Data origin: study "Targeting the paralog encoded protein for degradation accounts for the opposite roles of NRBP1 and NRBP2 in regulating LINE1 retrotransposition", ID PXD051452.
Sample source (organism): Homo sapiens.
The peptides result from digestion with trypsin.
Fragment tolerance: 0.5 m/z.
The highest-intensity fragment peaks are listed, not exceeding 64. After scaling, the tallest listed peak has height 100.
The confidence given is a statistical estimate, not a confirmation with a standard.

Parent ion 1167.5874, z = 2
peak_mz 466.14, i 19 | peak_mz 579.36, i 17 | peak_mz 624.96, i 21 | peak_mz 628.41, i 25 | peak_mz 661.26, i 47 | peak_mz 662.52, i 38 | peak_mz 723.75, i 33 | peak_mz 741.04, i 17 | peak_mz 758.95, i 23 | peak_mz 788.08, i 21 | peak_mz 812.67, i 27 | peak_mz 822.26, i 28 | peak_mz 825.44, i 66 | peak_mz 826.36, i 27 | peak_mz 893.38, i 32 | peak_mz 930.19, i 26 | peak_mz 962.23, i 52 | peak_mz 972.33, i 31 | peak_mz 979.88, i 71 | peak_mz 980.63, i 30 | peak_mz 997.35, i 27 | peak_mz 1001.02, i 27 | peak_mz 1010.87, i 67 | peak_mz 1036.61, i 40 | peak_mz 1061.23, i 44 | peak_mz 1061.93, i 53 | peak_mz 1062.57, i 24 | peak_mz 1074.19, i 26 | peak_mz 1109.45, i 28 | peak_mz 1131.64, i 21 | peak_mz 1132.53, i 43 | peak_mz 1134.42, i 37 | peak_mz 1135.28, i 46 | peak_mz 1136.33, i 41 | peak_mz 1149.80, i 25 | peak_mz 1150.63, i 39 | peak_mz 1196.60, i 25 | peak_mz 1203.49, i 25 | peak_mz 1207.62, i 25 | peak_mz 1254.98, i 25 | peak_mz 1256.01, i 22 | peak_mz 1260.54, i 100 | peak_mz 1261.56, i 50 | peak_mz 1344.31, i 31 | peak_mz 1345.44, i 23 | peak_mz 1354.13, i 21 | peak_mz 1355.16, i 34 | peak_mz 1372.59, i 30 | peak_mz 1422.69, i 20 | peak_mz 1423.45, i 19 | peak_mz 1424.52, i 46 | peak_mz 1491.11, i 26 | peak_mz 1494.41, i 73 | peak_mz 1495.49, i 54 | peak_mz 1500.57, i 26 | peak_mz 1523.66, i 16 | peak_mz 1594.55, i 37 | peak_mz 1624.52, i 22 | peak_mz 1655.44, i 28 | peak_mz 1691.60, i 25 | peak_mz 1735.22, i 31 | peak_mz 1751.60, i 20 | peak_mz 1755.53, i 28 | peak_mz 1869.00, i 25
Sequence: SINPDE[Methyl]AVAYGAAVQAAILM[Oxidation]GDK
Estimated confidence: 65%
Lower-ranked matches: SINPD[Methyl]EAVAYGAAVQAAILM[Oxidation]GDK [20%]
Ions assigned for the leading candidate: [(466.14, "y4"), (579.36, "y5"), (741.04, "b7"), (822.26, "b8-18"), (893.38, "b9-18"), (962.23, "y9"), (1010.87, "y20^2"), (1061.23, "y10"), (1074.19, "b10"), (1132.53, "y11"), (1203.49, "y12"), (1260.54, "y13"), (1261.56, "y13 13C"), (1372.59, "b14"), (1494.41, "y15"), (1495.49, "y15 13C"), (1500.57, "b15"), (1624.52, "b17-18"), (1755.53, "b18"), (1869.00, "b19")]